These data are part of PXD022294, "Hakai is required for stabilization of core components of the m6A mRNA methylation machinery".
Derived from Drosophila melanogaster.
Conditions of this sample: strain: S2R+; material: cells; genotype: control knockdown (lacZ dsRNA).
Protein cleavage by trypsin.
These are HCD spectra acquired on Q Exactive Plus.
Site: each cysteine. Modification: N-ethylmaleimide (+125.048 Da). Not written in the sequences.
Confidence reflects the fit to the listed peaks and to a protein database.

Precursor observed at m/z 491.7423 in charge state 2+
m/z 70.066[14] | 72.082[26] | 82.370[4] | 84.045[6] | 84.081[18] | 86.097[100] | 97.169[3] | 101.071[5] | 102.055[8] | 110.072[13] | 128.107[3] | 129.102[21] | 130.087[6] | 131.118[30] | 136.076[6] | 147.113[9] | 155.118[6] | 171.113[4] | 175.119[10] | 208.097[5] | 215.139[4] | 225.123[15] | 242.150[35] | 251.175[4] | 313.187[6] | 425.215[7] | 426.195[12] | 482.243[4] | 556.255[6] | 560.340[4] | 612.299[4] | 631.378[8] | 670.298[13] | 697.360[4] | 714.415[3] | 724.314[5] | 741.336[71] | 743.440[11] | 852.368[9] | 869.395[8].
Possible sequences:
1. LQANMSYR | 0.99
Mods: none | Elemental formula: C41H67N13O13S | Theoretical neutral mass: 981.4702 Da | Intensity explained: 59% | Backbone bonds with an ion: 6 of 7 | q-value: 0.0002 | From protein: Nuclear pore complex protein Nup160 homolog (Nup160, Q9VKJ3) | Position in protein: 6-13 | Organism: Drosophila melanogaster
Identified fragments: 86.097 L/I immonium, 741.336 y6, 242.150 b2, 225.123 b2-NH3, 670.298 y5, 426.195 y7-H2O(2+), 175.119 y1, 852.368 y7-NH3, 869.395 y7, 425.215 y3, 136.076 Y immonium, 84.045 Q-NH3 immonium, 313.187 b3, 556.255 y4, 101.071 Q immonium, 724.314 y6-NH3